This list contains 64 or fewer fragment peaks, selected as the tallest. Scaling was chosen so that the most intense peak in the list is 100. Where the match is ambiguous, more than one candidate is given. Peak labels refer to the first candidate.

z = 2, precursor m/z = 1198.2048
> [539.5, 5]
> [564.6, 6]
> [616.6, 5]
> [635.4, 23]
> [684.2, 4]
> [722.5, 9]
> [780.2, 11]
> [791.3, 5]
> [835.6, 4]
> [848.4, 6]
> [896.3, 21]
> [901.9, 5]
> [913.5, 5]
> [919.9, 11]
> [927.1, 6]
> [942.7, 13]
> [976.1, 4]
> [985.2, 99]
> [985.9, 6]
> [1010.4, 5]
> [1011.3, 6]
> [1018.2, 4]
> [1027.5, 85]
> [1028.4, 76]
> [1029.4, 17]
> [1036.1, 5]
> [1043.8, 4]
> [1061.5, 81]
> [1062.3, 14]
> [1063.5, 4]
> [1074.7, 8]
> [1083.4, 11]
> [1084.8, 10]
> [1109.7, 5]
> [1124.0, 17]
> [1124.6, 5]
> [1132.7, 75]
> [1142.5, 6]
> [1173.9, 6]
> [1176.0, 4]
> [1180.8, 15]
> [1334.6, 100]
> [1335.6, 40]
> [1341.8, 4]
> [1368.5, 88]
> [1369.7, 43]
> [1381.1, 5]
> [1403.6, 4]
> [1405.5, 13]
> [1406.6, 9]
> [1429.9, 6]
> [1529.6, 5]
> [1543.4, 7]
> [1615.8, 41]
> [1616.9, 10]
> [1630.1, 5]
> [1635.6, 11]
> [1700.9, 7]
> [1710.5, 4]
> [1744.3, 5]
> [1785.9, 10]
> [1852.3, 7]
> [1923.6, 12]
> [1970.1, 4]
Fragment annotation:
mz,ion
1027.5,y10
1334.6,y13 +PPI
1405.5,y14 +A
1615.8,y16 +PI
985.2,y20(2+)
780.2,b8
1061.5,b11 +PIA
1368.5,b14 +PPI
1635.6,b17 +PGL
1083.4,b22(2+)
1010.4,y10-NH3
976.1,y20-H2O(2+)
1132.7,b23(2+) or y23-H2O(2+)
1335.6,y13 M+1
1369.7,b14 M+1
1406.6,y14 M+1
1616.9,y16 M+1
Likeliest peptide: LILSPGAKPIAPPIPGLSEAQNVL [high]
Modifications: none
Calculated monoisotopic mass: 2394.3886 Da
Backbone bonds with an ion: 7 of 23
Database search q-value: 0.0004
Cleavage: one end was not made by the enzyme

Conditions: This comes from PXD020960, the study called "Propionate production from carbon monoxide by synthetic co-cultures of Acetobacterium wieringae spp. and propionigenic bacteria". Organisms in this study: Acetobacterium wieringae and Anaerotignum neopropionicum DSM 3847. Sample conditions: strain: Acetobacterium wieringae strain JM + Anaerotignum neopropionicum DSM 3847; material: cell pellet; treatment: carbon monoxide with 20 mM acetate; medium: basal medium with 1 mM formate, 0.1 g/L yeast extract, 20 mM acetate, CO/N2/CO2 (50:30:20) headspace; time: day 4; extract: SDS lysate, in-gel trypsin digest; fraction: gel slice 1. Proteins were digested with trypsin. Instrument = LTQ Orbitrap; fragmentation = CID. Fragment m/z values are accurate only to about 0.5.